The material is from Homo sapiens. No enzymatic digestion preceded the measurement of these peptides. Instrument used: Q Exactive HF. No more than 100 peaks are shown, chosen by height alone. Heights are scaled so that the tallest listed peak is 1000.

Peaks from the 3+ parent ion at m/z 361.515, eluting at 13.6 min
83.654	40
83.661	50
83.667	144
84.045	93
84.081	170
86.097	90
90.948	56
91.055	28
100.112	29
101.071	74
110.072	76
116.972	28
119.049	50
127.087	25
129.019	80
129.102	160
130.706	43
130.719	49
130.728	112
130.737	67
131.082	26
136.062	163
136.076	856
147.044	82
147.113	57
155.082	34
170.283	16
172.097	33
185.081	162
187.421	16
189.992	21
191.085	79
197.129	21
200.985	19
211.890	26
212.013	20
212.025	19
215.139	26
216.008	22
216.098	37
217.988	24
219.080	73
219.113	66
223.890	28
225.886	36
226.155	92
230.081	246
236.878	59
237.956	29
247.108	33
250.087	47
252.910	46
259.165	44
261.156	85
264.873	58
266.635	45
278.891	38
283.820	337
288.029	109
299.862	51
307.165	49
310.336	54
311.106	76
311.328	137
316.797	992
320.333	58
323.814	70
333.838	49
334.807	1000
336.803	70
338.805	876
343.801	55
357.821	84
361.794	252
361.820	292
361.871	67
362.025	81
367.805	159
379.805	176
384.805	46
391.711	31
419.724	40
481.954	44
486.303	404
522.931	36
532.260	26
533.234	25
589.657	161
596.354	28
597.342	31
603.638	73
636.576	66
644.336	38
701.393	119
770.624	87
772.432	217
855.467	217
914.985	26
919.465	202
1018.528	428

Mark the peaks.
136.076	imm. Y
486.303	y4
855.467	y8-CH4SO
772.432	y7
919.465	y8
84.081	imm. K-NH3
129.102	y1-H2O
701.393	y6
84.045	imm. Q-NH3
261.156	y2
311.106	b2
101.071	imm. Q
147.113	y1
247.108	b2-CH4SO
597.342	y5-NH3
131.082	y2++
533.234	b5-CH4SO

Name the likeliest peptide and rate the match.
YM(ox)ASQPKNK [99%]

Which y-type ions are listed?
y1, y2, y4, y6, y7 and y8.

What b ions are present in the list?
b2.